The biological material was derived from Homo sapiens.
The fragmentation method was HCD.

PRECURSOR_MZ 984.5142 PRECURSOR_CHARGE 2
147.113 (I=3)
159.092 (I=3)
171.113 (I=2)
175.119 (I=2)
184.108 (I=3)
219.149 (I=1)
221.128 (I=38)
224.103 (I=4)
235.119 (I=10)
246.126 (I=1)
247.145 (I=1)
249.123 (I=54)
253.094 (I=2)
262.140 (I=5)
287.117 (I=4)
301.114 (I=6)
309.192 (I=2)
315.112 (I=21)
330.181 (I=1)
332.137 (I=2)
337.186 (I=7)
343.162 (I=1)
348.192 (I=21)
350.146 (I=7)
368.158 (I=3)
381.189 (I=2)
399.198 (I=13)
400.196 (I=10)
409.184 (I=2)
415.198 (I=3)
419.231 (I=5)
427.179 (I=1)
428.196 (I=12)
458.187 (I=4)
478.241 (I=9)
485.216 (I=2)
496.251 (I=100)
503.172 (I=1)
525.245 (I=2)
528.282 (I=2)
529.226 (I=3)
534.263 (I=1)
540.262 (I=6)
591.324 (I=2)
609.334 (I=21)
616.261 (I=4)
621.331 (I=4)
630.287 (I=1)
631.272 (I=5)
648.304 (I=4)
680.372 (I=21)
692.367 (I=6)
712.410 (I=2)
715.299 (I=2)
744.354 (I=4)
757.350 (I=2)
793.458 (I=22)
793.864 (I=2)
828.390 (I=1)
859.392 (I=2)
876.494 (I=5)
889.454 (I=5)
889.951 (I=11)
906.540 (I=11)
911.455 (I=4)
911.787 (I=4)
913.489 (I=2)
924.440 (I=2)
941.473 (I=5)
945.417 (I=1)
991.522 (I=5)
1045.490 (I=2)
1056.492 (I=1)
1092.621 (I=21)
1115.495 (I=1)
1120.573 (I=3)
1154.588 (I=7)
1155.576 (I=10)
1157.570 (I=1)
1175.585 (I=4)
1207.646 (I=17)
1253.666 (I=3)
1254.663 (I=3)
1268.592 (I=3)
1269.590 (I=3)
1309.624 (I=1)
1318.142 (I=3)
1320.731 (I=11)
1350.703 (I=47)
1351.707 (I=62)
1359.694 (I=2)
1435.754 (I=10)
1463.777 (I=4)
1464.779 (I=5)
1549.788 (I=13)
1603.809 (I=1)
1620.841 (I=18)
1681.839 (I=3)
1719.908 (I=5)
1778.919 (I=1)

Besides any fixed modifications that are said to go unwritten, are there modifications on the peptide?
No reportable modification.

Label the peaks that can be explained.
- y1 +K, 147.113
- y2 +D, 262.140
- y3 +H, 399.198
- y4 +P, 496.251
- y5 +L, 609.334
- y6 +A, 680.372
- y7 +L, 793.458
- y8 +L, 906.540
- y9 +W, 1092.621
- y10 +D, 1207.646
- y11 +L, 1320.731
- y12 +D, 1435.754
- y13 +N, 1549.788
- y14 +A, 1620.841
- y15 +V, 1719.908
- b2 +TF, 249.123
- b3 +V, 348.192
- b4 +A, 419.231
- b6 +ND, 648.304
- b12, 1359.694
- b16 2+, 911.455
- y3-H2O, 381.189
- y4-H2O, 478.241
- y5-H2O, 591.324
- y14-NH3, 1603.809
- b3-H2O, 330.181
- b6-H2O, 630.287
- b6-NH3, 631.272
- b7-NH3, 744.354
- b10-H2O, 1157.570
- a2, 221.128
- int(VA), 171.113
- int(FV-CO), 219.149
- int(PH), 235.119
- int(FV), 247.145
- int(HD), 253.094
- int(AND), 301.114
- int(NDL), 343.162
- int(PHD), 350.146
- int(LDW), 415.198
- int(NDLD), 458.187
- int(LDWL), 528.282
- imm(W), 159.092

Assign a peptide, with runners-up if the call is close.
TFVANDLDWLLALPHDK
Confidence: 99%
Likely interfering peptide: GMPGC(+57.02)LPVYDALAGEFIR (2+, m/z 983.48): y1 175.119, b5 503.172, b6 616.261, y5 621.331, y8 876.494, y9 991.522, y10 1154.588, y12 1350.703